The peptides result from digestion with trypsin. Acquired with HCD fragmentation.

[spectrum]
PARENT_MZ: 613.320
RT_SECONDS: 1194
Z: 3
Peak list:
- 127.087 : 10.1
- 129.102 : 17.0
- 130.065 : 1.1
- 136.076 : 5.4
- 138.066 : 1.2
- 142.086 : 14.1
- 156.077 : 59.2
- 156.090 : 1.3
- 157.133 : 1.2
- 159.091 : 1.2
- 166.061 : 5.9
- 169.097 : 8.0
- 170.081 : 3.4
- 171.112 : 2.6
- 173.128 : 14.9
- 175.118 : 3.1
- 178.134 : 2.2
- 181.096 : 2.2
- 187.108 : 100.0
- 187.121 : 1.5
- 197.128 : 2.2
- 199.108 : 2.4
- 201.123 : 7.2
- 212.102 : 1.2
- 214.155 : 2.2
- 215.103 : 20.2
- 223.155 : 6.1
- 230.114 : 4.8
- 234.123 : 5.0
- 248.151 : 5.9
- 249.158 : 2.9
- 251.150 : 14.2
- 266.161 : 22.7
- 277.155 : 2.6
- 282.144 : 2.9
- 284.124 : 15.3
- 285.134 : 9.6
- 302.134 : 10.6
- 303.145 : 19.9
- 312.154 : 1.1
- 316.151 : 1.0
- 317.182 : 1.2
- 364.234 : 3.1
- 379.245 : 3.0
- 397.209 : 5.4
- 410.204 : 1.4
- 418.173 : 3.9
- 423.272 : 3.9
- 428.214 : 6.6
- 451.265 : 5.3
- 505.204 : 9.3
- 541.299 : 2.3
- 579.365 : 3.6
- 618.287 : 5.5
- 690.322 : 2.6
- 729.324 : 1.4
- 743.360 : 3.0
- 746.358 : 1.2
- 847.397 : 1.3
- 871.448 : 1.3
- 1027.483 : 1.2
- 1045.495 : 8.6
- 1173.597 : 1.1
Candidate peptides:
1. DVSLLHKPTTQISDFH	99%
Elemental formula: C82H128N22O26
Intensity explained: 76%
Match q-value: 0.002
Residues the ladder does not order: D1-V2, L4-H6, P8-T9, T10-Q11
Fragment assignments:
- 138.066: y1-18
- 156.077: y1
- 171.112: internal PT-28
- 173.128: internal SL-28
- 181.096: internal PT-18
- 187.108: a2
- 199.108: internal PT
- 201.123: internal SL
- 212.102: internal TQ-18
- 215.103: b2
- 223.155: internal LH-28
- 230.114: internal TQ
- 251.150: internal LH
- 266.161: internal HK
- 284.124: b3-18
- 285.134: y2-18
- 302.134: b3
- 303.145: y2
- 316.151: internal ISD
- 364.234: internal LLH
- 379.245: internal LHK
- 397.209: b4-18
- 418.173: y3
- 428.214: internal PTTQ
- 451.265: internal SLLH
- 505.204: y4
- 541.299: internal PTTQI
- 618.287: y5
- 729.324: y6-17
- 847.397: y7
- 1027.483: y9-18
- 1045.495: y9
- 1173.597: y10